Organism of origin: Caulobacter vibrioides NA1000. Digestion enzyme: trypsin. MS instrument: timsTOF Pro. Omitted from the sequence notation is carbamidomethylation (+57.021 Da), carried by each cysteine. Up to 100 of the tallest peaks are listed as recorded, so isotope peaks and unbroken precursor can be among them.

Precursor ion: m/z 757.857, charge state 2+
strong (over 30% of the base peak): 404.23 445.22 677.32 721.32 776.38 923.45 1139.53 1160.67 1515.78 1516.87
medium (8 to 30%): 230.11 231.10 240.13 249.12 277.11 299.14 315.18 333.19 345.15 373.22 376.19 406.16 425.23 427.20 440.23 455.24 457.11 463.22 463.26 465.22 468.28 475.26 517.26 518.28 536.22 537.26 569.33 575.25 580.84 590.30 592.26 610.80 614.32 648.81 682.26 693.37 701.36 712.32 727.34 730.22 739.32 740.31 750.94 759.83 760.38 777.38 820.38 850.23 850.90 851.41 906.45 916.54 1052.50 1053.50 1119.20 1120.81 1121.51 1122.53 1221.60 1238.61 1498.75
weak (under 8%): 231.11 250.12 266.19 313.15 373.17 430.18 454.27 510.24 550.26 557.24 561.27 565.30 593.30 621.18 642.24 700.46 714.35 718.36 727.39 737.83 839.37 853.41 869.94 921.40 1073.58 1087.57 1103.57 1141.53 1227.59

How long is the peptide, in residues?
It contains 14 residues.

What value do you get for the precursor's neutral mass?
The m/z less the proton mass (1.00728), all multiplied by 2, is 1513.699 Da.

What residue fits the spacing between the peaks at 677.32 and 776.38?
The gap equals 99.06 and corresponds to valine (V), which has a residue mass of 99.07.

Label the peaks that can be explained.
internal ATG (230.11), a2 (249.12), b2 (277.11), y3-H2O (315.18), y3 (333.19), internal VSDA (373.17), b3 (376.19), y4 (404.23), b4 (463.22), y5 (475.26), y11-H2O++ (561.27), y6 (590.30), b5 (592.26), y12-H2O++ (610.80), y7 (677.32), b6-H2O (721.32), b6 (739.32), y8 (776.38), y8 13C (777.38), b7-H2O (820.38), y9-NH3 (906.45), y9 (923.45), y10 (1052.50), y10 13C (1053.50), y11-H2O (1121.51), y11 (1139.53), y12 (1238.61)

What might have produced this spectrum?
EFVSEFVSDAATGR
Confidence: 0.99
Lower-ranked matches: none

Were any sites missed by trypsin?
None present.